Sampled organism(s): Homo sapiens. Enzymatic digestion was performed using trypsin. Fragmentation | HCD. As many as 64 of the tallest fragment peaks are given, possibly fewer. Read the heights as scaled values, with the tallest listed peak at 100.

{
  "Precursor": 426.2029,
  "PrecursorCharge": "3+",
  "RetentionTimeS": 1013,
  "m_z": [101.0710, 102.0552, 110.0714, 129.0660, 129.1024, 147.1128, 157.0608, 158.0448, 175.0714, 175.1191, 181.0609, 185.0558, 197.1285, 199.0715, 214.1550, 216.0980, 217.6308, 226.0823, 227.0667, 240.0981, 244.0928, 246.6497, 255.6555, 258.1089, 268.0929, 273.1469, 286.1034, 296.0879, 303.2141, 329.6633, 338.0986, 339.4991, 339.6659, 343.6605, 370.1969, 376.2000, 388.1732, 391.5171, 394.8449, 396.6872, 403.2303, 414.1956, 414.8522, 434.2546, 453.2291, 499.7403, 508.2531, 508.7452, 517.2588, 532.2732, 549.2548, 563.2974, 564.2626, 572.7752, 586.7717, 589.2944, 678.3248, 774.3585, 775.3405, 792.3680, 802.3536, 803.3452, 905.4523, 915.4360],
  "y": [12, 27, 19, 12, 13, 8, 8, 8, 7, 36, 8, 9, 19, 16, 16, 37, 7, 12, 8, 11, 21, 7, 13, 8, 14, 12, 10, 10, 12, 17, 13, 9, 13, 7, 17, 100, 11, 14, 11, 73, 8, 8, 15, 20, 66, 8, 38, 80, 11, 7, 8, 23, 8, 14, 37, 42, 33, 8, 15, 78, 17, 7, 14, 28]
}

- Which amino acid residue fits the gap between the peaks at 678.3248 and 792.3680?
  Observed difference: 114.0432. Matching residue: asparagine (N). Residue mass: 114.0429.

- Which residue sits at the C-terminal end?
  That is arginine (R).

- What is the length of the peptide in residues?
  10 residues.

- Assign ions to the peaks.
  imm(Q) = 101.0710, imm(E) = 102.0552, y1 = 175.1191, a2 = 216.0980, y3^2 = 217.6308, b2-H2O = 226.0823, b2-NH3 = 227.0667, int EQ-H2O = 240.0981, b2 = 244.0928, int EQ = 258.1089, y4-H2O^2 = 273.1469, y2 = 303.2141, y5^2 = 339.6659, y6-NH3^2 = 388.1732, y6^2 = 396.6872, y3 = 434.2546, y7^2 = 453.2291, y8-H2O^2 = 508.2531, y8-NH3^2 = 508.7452, y8^2 = 517.2588, y4 = 563.2974, y9-H2O^2 = 572.7752, y5 = 678.3248, y6-H2O = 774.3585, y6-NH3 = 775.3405, y6 = 792.3680, y7 = 905.4523

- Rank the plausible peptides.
  NEQINDEMKR
Confidence: 0.99

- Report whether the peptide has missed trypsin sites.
  1 left uncut: after K9.

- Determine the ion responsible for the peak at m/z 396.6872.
  m/z 396.6872 represents y6^2, namely the last 6 residues (NDEMKR), charge 2+.